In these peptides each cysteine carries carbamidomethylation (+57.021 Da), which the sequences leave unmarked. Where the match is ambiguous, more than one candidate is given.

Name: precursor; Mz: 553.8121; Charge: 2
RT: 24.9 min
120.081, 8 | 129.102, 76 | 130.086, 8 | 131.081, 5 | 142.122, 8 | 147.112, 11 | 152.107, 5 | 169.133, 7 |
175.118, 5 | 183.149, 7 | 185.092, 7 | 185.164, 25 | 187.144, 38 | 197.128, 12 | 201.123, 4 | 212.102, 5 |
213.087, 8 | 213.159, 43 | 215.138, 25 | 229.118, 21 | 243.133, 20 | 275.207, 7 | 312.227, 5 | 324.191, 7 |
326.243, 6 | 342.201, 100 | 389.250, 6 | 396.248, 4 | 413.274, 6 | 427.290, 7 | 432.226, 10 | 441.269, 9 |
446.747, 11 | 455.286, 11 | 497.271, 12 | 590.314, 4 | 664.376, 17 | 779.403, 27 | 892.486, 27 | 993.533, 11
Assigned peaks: 147.112: y1 +K, 275.207: y2 +K, 389.250: y3 +N, 664.376: y5 +FQ, 779.403: y6 +D, 892.486: y7 +L, 446.747: y7^2, 993.533: y8 +T, 497.271: y8^2, 215.138: b2 +LT, 590.314: b5 +LDF, 129.102: y1-H2O, 130.086: y1-NH3, 197.128: b2-H2O, 187.144: a2, 120.081: imm(F)
Interpretation: LTLDFQNKK, probability 99%
Formula: C50H83N13O15
Theoretical neutral mass: 1105.6132 Da
Explained intensity: 47%
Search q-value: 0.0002
Observed mass: 1105.610 Da
Stretches of unproven order: none

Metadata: Digest: trypsin. The measurements were made on Q Exactive HF-X.